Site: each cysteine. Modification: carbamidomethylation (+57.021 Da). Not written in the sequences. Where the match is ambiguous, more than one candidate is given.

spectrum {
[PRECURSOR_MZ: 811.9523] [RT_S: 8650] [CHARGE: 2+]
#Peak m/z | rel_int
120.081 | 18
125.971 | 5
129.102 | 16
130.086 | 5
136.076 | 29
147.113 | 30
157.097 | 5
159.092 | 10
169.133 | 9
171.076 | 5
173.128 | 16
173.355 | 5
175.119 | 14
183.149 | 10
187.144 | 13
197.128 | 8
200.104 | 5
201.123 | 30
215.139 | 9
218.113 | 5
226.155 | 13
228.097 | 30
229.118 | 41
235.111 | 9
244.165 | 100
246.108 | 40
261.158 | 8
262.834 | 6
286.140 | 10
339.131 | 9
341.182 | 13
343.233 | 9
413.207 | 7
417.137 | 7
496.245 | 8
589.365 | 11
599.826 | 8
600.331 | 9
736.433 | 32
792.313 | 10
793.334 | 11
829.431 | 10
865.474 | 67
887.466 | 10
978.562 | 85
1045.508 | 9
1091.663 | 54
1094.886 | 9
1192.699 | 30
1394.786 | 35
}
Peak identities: y(1) at 175.119; y(5) at 589.365; y(6) at 736.433; y(7) at 865.474; y(8) at 978.562; y(10) at 1192.699; y(12) at 1394.786; b(2) at 229.118; b(8) at 887.466; b(4)-H2O at 413.207; a(2) at 201.123; int(TL-CO) at 187.144; int(TL-H2O) at 197.128; int(TL) at 215.139; int(FI) at 261.158; imm(F) at 120.081
Best candidate: VETTTLIEFITTVR
Probability: 99%
Modified residues: none; Formula: C73H123N17O24; Error: -1.6 ppm; Intensity explained: 44%; Bonds covered: 7 of 13; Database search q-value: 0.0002; Measured neutral mass: 1621.890 Da

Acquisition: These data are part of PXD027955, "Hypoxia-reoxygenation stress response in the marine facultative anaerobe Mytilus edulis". Sampled organism(s): Mytilus edulis. Experimental condition: material: digestive gland mitochondria; extract: phosphoprotein enrichment; treatment: hypoxia-reoxygenation (10 min anoxia, 15 min reoxygenation). For digestion, trypsin was used. Measurements were performed with Q Exactive as the instrument.